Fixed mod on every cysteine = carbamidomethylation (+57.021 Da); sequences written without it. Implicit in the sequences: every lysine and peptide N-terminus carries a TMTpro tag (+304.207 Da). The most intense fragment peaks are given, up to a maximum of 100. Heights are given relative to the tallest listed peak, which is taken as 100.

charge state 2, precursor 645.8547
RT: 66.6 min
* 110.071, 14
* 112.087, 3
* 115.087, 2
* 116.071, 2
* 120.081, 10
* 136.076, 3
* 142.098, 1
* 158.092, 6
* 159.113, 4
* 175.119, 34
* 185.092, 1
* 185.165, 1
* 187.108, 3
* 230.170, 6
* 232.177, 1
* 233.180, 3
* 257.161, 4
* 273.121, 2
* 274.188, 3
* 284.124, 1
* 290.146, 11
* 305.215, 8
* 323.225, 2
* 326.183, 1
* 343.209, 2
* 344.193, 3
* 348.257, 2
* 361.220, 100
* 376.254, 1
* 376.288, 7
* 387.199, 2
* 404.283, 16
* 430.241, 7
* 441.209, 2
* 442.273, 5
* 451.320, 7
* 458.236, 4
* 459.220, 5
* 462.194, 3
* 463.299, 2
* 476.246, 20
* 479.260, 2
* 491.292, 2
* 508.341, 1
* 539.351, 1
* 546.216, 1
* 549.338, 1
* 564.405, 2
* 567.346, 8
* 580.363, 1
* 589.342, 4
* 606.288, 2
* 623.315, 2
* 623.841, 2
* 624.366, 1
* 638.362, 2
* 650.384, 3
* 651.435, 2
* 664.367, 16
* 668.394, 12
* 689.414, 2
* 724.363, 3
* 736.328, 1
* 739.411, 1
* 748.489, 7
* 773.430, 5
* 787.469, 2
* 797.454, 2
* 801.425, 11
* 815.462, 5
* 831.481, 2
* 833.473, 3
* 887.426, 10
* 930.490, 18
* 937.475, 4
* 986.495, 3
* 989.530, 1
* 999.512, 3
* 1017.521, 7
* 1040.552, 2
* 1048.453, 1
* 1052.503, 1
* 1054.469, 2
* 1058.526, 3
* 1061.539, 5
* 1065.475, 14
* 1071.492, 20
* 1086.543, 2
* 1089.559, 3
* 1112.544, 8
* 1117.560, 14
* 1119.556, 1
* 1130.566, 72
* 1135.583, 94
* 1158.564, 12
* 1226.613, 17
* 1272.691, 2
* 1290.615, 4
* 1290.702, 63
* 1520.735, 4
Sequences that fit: {"VYTFN[Deamidated]SVR": 0.99}
Modified residues: deamidation on N5 | Calculated mass: 1289.6940 Da | Mass error: +0.6 ppm | Bond coverage: 7 of 7 | Measured neutral mass: 1289.695 Da | Stretches of unproven order: none
Assignments:
immonium R-NH3	112.087
immonium F	120.081
immonium Y	136.076
y1-NH3	158.092
y1	175.119
y2-NH3	257.161
y2	274.188
whole tag	305.215
y3-H2O	343.209
y3-NH3	344.193
y3	361.220
a1	376.288
b1	404.283
y4-H2O	458.236
y4-NH3	459.220
y4	476.246
a2	539.351
b2-H2O	549.338
b2	567.346
y5-NH3	606.288
y5	623.315
b3-H2O	650.384
b3	668.394
y6	724.363
a4	787.469
b4-H2O	797.454
b4	815.462
y7	887.426
b5	930.490
a6	989.530
b6-H2O	999.512
b6	1017.521
prec	1290.702

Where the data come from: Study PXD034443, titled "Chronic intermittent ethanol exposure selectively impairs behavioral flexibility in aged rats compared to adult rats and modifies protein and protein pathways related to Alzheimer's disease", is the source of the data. Origin (species): Rattus norvegicus. Recorded for this sample: material: hippocampus; time: young adult (8 weeks old at start); tmt mix: ethanol gavage and water gavage rats; fraction: 4. The sample was digested using trypsin. For these measurements the instrument was Q Exactive HF.